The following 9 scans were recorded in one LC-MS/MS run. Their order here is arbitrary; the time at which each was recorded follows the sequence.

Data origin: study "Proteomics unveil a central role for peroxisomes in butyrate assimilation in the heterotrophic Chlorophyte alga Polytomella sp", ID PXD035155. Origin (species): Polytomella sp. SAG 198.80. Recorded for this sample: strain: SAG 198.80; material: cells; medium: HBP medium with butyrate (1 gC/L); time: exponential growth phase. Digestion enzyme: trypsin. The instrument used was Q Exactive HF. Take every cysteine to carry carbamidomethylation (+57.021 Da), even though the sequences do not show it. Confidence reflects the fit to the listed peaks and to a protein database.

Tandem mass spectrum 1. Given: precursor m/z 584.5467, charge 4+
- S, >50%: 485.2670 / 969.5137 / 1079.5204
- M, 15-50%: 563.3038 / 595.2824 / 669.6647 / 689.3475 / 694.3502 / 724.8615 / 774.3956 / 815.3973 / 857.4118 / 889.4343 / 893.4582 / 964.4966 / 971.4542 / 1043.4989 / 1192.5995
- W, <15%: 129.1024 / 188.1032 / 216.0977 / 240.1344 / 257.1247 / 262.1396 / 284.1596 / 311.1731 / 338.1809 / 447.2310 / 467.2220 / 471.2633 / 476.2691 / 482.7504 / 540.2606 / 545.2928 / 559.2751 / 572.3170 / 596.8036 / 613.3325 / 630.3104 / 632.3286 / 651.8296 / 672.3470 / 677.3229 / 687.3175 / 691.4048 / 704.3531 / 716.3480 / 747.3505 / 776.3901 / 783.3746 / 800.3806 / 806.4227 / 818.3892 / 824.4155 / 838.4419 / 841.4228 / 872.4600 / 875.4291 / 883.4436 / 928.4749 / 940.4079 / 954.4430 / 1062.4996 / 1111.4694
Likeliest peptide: NTLSDEKVAGQIDASDKSTIDK - 99%
Identified fragments: 129.1024 y1-H2O; 188.1032 a2; 216.0977 b2; 257.1247 int(AGQ); 262.1396 y2; 311.1731 b3-H2O; 447.2310 y8++; 476.2691 y4; 482.7504 y9++; 540.2606 y10++; 545.2928 y5-H2O; 563.3038 y5; 596.8036 y11++; 651.8296 y12-H2O++; 669.6647 y19+++; 689.3475 y13++; 691.4048 y6; 716.3480 y14-NH3++; 724.8615 y14++; 774.3956 y15++; 806.4227 y7; 838.4419 y16++; 893.4582 y8; 964.4966 y9; 1062.4996 y10-NH3; 1079.5204 y10; 1192.5995 y11
Retention time: 13.6 min

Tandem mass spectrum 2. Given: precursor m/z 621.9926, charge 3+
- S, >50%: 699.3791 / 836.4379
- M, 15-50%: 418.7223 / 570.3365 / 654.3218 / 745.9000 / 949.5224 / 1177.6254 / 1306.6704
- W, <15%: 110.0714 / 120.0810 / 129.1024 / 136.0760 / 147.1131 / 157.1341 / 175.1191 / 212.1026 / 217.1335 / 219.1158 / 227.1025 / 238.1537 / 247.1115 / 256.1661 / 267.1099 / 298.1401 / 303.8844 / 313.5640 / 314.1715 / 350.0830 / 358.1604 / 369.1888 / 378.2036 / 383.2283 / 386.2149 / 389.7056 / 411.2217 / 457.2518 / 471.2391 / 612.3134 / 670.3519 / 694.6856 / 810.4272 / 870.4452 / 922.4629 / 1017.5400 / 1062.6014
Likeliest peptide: FPEALEDLLHELAPNR - 99%
Identified fragments: 110.0714 imm H; 120.0810 imm F; 175.1191 y1; 212.1026 int(PN); 217.1335 a2; 227.1025 int(PE); 267.1099 int(HE); 298.1401 int(PEA); 314.1715 int(EAL); 358.1604 int(LED); 369.1888 y3-NH3; 386.2149 y3; 411.2217 int(PEAL); 418.7223 y7++; 457.2518 y4; 570.3365 y5; 699.3791 y6; 745.9000 y13++; 810.4272 y14++; 836.4379 y7; 949.5224 y8; 1062.6014 y9; 1177.6254 y10; 1306.6704 y11
Retention time: 62.1 min

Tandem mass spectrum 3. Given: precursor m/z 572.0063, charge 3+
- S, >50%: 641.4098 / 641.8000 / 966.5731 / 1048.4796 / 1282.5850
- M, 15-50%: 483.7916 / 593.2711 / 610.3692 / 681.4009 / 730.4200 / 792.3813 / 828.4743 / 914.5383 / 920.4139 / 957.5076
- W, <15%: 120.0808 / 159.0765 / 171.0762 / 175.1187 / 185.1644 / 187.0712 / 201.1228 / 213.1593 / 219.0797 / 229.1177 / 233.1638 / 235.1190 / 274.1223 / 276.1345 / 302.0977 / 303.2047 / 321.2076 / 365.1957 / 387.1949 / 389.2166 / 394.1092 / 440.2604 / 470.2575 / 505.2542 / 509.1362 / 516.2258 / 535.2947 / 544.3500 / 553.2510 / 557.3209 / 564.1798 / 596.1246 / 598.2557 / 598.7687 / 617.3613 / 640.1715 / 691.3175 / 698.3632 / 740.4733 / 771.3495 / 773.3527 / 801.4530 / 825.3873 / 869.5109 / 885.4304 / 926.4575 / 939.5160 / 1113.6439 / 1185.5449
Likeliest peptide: IFQVIFPEVPGALKR - 99%
Identified fragments: 120.0808 imm F; 175.1187 y1; 233.1638 a2; 321.2076 y6++; 389.2166 b3; 483.7916 y9++; 544.3500 y5; 557.3209 y10++; 641.4098 y6; 730.4200 b6-H2O; 740.4733 y7; 828.4743 b7-NH3; 869.5109 y8; 957.5076 b8-NH3; 966.5731 y9; 1113.6439 y10
Retention time: 46.4 min

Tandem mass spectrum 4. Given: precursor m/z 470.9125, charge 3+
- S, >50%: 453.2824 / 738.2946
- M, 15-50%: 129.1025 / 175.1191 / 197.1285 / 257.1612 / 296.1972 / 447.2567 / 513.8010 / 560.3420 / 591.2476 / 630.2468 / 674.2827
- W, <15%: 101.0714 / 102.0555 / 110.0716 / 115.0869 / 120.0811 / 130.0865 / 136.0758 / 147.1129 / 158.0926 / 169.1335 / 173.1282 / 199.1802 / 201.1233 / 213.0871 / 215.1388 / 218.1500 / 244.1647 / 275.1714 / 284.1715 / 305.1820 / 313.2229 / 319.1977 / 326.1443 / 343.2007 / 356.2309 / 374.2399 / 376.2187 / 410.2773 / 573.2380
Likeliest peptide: THSPDAELLAASAK - 99%
Identified fragments: 102.0555 imm E; 110.0716 imm H; 129.1025 y1-H2O; 130.0865 y1-NH3; 147.1129 y1; 201.1233 y2-NH3; 218.1500 y2; 305.1820 y3; 326.1443 b3; 343.2007 int(LAAS); 376.2187 y4; 447.2567 y5; 560.3420 y6; 591.2476 b6-H2O
Retention time: 15.2 min

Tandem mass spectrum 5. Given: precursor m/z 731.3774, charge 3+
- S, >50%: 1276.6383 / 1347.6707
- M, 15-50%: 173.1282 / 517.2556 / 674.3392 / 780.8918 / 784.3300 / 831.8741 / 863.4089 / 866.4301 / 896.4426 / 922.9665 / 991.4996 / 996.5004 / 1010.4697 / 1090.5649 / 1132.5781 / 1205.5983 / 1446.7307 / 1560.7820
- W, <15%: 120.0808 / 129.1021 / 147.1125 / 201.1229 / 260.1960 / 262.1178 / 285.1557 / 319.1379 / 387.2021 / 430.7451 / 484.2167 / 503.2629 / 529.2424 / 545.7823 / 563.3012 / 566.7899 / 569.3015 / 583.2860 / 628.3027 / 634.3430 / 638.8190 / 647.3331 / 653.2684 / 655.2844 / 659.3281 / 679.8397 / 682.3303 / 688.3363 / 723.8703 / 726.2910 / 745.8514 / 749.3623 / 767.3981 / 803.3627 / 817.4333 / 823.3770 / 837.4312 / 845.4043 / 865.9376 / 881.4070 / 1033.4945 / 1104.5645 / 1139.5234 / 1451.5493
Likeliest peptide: SIFNGLNVAADVKNDASSELK - 99%
Identified fragments: 120.0808 imm F; 129.1021 y1-H2O; 147.1125 y1; 173.1282 a2; 201.1229 b2; 260.1960 y2; 262.1178 int(FN); 285.1557 int(NGL); 319.1379 int(FNG); 545.7823 y10++; 563.3012 y5; 634.3430 y6; 638.8190 y12++; 674.3392 y13++; 723.8703 y14++; 749.3623 y7; 780.8918 y15++; 837.4312 y16++; 845.4043 y8-H2O; 863.4089 y8; 865.9376 y17++; 922.9665 y18++; 991.4996 y9; 996.5004 y19++; 1090.5649 y10; 1205.5983 y11; 1276.6383 y12; 1347.6707 y13; 1446.7307 y14; 1560.7820 y15
Retention time: 40.5 min

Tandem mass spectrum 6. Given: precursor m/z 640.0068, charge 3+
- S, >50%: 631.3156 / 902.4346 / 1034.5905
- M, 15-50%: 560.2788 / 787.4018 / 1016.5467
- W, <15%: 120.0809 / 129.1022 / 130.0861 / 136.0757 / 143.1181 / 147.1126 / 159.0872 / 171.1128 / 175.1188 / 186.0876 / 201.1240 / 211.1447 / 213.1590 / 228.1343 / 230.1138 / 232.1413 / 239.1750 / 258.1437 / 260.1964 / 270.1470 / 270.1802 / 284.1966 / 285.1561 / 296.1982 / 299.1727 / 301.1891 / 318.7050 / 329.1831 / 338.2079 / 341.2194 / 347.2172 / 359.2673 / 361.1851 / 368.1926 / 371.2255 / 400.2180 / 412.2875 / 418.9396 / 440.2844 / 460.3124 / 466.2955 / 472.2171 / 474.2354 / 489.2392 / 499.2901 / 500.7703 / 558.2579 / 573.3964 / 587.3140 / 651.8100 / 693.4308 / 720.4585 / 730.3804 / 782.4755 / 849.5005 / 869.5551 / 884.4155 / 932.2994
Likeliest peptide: LSFSGLLNAIDGVAAQEGR - 99%
Identified fragments: 120.0809 imm F; 175.1188 y1; 186.0876 int(NA); 201.1240 b2; 228.1343 int(LN); 232.1413 y2; 258.1437 int(SGL); 299.1727 int(LNA); 341.2194 int(LLN); 361.1851 y3; 472.2171 y4-NH3; 474.2354 b5-H2O; 489.2392 y4; 560.2788 y5; 587.3140 b6-H2O; 631.3156 y6; 730.3804 y7; 787.4018 y8; 884.4155 y9-H2O; 902.4346 y9
Probably co-isolated: VAIVGITGAVGQEFLTVLK, 3+, precursor 639.05. Ions: 147.1126 y1; 171.1128 b2; 260.1964 y2; 284.1966 b3; 359.2673 y3; 440.2844 b5; 460.3124 y4; 573.3964 y5; 782.4755 b9; 1034.5905 y9
Retention time: 63.6 min

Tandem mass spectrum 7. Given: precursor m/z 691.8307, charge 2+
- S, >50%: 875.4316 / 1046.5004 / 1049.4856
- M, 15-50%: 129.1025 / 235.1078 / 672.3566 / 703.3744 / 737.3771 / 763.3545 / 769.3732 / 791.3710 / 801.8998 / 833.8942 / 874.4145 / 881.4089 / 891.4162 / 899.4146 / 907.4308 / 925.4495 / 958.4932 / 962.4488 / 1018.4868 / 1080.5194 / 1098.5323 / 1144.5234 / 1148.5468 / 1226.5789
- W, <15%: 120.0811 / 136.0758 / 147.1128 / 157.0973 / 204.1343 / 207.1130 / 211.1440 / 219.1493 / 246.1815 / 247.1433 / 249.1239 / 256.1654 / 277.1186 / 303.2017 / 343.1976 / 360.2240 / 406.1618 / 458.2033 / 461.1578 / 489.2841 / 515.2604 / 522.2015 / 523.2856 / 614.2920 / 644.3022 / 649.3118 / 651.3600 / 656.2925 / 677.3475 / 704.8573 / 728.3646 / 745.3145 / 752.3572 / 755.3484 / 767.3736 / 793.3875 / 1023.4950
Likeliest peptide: YAVSAQNCWVGK - 99%
Identified fragments: 129.1025 y1-H2O; 136.0758 imm Y; 147.1128 y1; 204.1343 y2; 207.1130 a2; 235.1078 b2; 303.2017 y3; 461.1578 int(NCW); 489.2841 y4; 649.3118 y5; 763.3545 y6; 891.4162 y7; 962.4488 y8; 1049.4856 y9; 1148.5468 y10
Retention time: 19.1 min

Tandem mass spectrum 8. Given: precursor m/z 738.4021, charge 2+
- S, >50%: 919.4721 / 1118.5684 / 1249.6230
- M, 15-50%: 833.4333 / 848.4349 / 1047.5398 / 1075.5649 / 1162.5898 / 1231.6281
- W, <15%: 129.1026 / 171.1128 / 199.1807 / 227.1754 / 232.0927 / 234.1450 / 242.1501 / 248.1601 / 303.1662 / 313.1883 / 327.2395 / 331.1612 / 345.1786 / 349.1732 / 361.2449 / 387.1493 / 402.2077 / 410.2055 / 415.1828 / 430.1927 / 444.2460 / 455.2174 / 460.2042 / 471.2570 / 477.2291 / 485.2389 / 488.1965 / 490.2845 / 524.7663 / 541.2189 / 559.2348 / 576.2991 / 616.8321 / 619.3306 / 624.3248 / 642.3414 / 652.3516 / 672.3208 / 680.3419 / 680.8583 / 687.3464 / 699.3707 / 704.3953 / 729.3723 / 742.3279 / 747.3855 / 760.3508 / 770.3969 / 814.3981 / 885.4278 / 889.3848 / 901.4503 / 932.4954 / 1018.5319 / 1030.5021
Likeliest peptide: LISSGVATQEEITK - 99%
Identified fragments: 129.1026 y1-H2O; 171.1128 int(VA); 199.1807 a2; 227.1754 b2; 232.0927 int(SSG); 248.1601 y2; 331.1612 int(SSGV); 345.1786 int(ISSG); 361.2449 y3; 387.1493 int(QEE); 430.1927 int(ATQE); 488.1965 int(TQEE); 490.2845 y4; 619.3306 y5; 729.3723 y6-H2O; 747.3855 y6; 848.4349 y7; 901.4503 y8-H2O; 919.4721 y8; 1018.5319 y9; 1075.5649 y10; 1162.5898 y11; 1231.6281 y12-H2O; 1249.6230 y12
Retention time: 16.4 min

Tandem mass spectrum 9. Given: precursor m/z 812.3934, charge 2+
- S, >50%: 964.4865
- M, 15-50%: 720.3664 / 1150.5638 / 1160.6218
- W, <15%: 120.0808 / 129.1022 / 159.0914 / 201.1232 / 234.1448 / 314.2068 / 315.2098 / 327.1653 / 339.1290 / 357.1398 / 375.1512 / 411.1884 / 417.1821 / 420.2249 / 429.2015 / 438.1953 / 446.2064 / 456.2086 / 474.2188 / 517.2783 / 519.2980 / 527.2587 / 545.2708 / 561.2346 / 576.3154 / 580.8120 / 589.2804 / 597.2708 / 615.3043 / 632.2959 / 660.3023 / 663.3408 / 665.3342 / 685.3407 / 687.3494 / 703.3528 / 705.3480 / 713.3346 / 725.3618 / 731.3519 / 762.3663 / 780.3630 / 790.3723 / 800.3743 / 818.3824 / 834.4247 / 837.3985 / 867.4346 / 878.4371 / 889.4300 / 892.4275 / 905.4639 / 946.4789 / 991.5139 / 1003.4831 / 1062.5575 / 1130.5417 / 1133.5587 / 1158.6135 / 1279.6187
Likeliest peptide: VGSTEWPFGSGVWSK - 99%
Identified fragments: 120.0808 imm F; 129.1022 a2; 159.0914 imm W; 234.1448 y2; 327.1653 b4-H2O; 375.1512 int(GSTE); 420.2249 y3; 446.2064 int(PFGSG); 456.2086 b5-H2O; 474.2188 b5; 519.2980 y4; 545.2708 int(PFGSGV); 576.3154 y5; 660.3023 b6; 663.3408 y6; 703.3528 y7-NH3; 720.3664 y7; 867.4346 y8; 946.4789 y9-H2O; 964.4865 y9; 1133.5587 y10-NH3; 1150.5638 y10; 1279.6187 y11
Retention time: 45.7 min